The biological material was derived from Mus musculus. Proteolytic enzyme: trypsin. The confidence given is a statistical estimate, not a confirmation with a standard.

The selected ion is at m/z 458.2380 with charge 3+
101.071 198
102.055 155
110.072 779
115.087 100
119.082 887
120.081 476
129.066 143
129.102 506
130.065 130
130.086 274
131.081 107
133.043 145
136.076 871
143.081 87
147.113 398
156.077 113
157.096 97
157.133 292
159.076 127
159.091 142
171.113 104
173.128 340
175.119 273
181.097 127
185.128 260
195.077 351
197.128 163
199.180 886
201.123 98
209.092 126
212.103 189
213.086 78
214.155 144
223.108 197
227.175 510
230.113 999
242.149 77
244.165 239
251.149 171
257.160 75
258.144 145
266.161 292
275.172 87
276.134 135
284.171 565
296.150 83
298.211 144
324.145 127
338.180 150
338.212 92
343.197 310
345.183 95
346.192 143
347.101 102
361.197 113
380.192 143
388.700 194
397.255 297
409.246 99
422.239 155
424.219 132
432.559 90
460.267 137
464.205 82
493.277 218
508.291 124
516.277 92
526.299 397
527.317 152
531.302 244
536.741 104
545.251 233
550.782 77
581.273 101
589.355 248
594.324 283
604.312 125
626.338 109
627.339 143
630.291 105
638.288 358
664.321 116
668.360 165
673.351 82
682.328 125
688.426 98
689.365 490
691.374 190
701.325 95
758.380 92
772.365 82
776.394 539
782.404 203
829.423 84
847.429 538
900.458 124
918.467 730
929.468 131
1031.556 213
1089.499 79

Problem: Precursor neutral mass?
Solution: Subtract 1.00728 from the m/z and multiply the result by 3: 1371.692 Da.

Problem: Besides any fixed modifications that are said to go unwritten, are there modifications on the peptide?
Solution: None.

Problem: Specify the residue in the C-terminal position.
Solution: Lysine, i.e. K.

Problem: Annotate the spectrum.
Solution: {"y(1) +K": 147.113, "y(2) +Q": 275.172, "y(3) +F": 422.239, "y(4) +A": 493.277, "y(5) +T": 594.324, "y(6) +P": 691.374, "y(6)^2+": 346.192, "b(2) +TV": 201.123, "b(3) +H": 338.180, "b(5) +WG": 581.273, "b(6) +T": 682.328, "y(1)-H2O": 129.102, "y(1)-NH3": 130.086, "y(2)-H2O": 257.160, "y(2)-NH3": 258.144, "b(6)-H2O": 664.321, "a(2)": 173.128, "immonium Q": 101.071, "immonium H": 110.072, "immonium F": 120.081, "immonium W": 159.091}

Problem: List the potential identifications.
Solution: TVHWGTPTAFQK (very strong, 99%)
Another precursor seems to contribute: TQILAASYELHK, 3+, precursor 458.59. Ions: b(2) 230.113, y(2) 284.171, b(3) 343.197, y(3) 397.255, y(4) 526.299, b(5) 527.317, y(5) 689.365, y(6) 776.394, y(7) 847.429, y(8) 918.467, y(9) 1031.556